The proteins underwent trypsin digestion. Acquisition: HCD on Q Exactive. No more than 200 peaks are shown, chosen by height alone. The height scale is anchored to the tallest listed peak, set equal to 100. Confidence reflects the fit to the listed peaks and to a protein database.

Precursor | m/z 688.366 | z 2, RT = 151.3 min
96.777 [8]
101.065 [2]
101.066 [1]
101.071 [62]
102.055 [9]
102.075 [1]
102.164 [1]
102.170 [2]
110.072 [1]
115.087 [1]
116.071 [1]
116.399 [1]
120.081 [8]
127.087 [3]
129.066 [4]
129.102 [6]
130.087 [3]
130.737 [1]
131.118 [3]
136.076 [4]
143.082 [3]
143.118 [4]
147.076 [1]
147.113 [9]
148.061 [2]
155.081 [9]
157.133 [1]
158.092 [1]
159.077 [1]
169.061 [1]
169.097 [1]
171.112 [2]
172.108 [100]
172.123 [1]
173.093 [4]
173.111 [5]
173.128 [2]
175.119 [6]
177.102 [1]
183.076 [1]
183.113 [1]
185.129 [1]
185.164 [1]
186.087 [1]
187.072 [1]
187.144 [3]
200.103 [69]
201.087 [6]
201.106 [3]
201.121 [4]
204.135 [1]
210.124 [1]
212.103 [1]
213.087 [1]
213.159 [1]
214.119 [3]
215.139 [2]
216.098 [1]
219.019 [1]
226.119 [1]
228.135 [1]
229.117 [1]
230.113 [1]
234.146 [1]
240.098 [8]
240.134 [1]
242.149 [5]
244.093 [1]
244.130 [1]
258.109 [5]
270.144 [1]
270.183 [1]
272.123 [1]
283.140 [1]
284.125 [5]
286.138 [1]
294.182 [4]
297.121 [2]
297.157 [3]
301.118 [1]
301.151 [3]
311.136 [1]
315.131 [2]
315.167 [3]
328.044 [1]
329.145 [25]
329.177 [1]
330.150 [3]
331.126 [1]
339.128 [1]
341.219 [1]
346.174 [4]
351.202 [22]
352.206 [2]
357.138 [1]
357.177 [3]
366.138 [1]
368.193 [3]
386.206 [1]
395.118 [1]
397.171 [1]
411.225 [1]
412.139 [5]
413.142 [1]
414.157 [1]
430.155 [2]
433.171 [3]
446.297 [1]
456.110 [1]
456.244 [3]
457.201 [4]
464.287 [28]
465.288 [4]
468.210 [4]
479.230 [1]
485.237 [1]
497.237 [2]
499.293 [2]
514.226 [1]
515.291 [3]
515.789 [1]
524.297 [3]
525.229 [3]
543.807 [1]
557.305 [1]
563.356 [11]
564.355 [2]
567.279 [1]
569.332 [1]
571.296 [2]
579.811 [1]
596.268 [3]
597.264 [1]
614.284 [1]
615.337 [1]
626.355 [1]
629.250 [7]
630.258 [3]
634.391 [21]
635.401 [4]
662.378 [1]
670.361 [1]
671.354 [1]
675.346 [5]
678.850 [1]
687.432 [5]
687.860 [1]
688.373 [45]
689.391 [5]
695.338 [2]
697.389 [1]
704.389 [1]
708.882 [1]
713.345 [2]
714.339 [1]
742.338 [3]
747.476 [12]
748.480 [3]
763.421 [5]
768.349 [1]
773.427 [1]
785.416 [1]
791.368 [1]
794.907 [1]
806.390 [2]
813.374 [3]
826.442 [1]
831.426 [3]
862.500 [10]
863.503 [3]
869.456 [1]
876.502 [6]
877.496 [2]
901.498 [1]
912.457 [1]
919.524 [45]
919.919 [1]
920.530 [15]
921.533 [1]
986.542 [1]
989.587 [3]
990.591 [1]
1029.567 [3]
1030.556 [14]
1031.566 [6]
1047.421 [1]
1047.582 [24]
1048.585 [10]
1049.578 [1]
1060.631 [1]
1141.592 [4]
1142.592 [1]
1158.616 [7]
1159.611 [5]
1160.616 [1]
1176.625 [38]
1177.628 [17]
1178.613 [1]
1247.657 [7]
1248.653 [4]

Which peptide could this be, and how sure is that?
- [Carbamidomethyl]-AAEQGDIAVLGFK: 85%
- something unlisted: 15%

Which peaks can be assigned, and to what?
101.071 -> a1 | 102.055 -> imm(E) | 102.075 -> a1 iso1 | 120.081 -> imm(F) | 129.066 -> b1 | 129.102 -> y1-H2O | 130.087 -> y1-NH3 | 143.118 -> int(AV-CO) | 147.113 -> y1 | 157.133 -> int(IA-CO) | 158.092 -> int(QG-CO) | 171.112 -> int(AV) | 172.108 -> a2 | 173.093 -> int(AE-CO) | 173.111 -> a2 iso1 | 183.076 -> int(AE-H2O) | 185.129 -> int(IA) | 185.164 -> int(VL-CO) | 186.087 -> int(QG) | 200.103 -> b2 | 201.087 -> int(AE) | 201.106 -> b2 iso1 | 213.159 -> int(VL) | 229.117 -> int(DI) | 230.113 -> int(EQ-CO) | 240.098 -> int(EQ-H2O) | 258.109 -> int(EQ) | 270.183 -> int(VLG) | 286.138 -> int(GDI) | 294.182 -> y2 | 297.121 -> int(EQG-H2O) | 301.151 -> a3 | 311.136 -> b3-H2O | 315.131 -> int(EQG) | 329.145 -> b3 | 330.150 -> b3 iso1 | 341.219 -> int(AVLG) | 351.202 -> y3 | 352.206 -> y3 iso1 | 357.177 -> int(GDIA) | 430.155 -> int(EQGD) | 457.201 -> b4 | 464.287 -> y4 | 465.288 -> y4 iso1 | 514.226 -> b5 | 515.291 -> y10-H2O^2 | 515.789 -> y10-H2O^2 iso1 | 524.297 -> y10^2 | 563.356 -> y5 | 564.355 -> y5 iso1 | 579.811 -> y11-H2O^2 | 629.250 -> b6 | 630.258 -> b6 iso1 | 634.391 -> y6 | 635.401 -> y6 iso1 | 714.339 -> a7 | 742.338 -> b7 | 747.476 -> y7 | 748.480 -> y7 iso1 | 813.374 -> b8 | 862.500 -> y8 | 863.503 -> y8 iso1 | 919.524 -> y9 | 920.530 -> y9 iso1 | 921.533 -> y9 iso2 | 1029.567 -> y10-H2O | 1030.556 -> y10-NH3 | 1031.566 -> y10-NH3 iso1 | 1047.582 -> y10 | 1048.585 -> y10 iso1 | 1158.616 -> y11-H2O | 1159.611 -> y11-H2O iso1 | 1160.616 -> y11-H2O iso2 | 1176.625 -> y11 | 1177.628 -> y11 iso1 | 1247.657 -> y12 | 1248.653 -> y12 iso1

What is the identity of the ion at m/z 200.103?
The annotation at m/z 200.103 is b2, which stands for the first 2 residues (AA), charge 1+.

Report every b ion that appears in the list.
b1, b2, b3, b4, b5, b6, b7 and b8.